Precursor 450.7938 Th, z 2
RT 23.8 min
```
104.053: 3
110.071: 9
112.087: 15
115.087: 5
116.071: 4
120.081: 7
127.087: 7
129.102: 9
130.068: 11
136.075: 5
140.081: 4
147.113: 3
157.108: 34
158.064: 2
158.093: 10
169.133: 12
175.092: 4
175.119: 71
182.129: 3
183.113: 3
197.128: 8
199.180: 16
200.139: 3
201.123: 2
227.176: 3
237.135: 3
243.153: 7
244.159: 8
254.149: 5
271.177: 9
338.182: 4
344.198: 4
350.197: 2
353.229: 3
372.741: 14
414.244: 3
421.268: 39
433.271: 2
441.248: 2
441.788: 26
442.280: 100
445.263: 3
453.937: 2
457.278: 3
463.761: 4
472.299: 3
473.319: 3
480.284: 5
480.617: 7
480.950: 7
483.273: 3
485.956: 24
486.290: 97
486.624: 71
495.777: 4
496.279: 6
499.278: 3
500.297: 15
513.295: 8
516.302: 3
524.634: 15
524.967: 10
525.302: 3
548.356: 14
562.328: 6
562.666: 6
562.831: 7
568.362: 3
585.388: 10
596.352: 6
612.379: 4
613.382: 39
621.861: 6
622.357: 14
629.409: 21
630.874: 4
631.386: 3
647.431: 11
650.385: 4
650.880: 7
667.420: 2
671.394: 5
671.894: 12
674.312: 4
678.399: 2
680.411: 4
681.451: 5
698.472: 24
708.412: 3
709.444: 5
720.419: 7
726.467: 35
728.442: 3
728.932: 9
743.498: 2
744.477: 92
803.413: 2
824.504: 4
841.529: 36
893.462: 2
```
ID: RPVFLLR (99%)
Mods: none | Molecular formula: C43H73N13O8 | Calculated mass: 899.5705 Da | Precursor mass error: +2.8 ppm | Backbone bonds with an ion: 5 of 6 | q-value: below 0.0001 | Protein match: Peptidase C51 domain-containing protein (Amuc_0614, B2UPH4) | Protein positions: 79-85 | Order not shown by the fragments: P2-V3
Identified fragments: 112.087 imm(R-17); 120.081 imm(F); 157.108 y_1-18; 158.093 y_1-17; 175.119 y_1; 237.135 b_2-17; 271.177 y_2-17; 344.198 int(PVF); 353.229 b_3; 372.741 y_6^2; 441.788 prec-18^2; 442.280 prec-17^2; 457.278 int(PVFL); 483.273 b_4-17; 500.297 b_4; 548.356 y_4; 585.388 a_5; 596.352 b_5-17; 613.382 b_5; 698.472 a_6; 709.444 b_6-17; 726.467 b_6; 744.477 y_6

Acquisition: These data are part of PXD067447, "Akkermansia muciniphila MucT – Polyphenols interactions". Organism: Akkermansia muciniphila ATCC BAA-835. Recorded for this sample: strain: MucT (ATCC BAA-835); material: cells; medium: basal medium; treatment: vehicle control; time: 12 h. Enzyme: trypsin. Instrument: Orbitrap Exploris 480, HCD.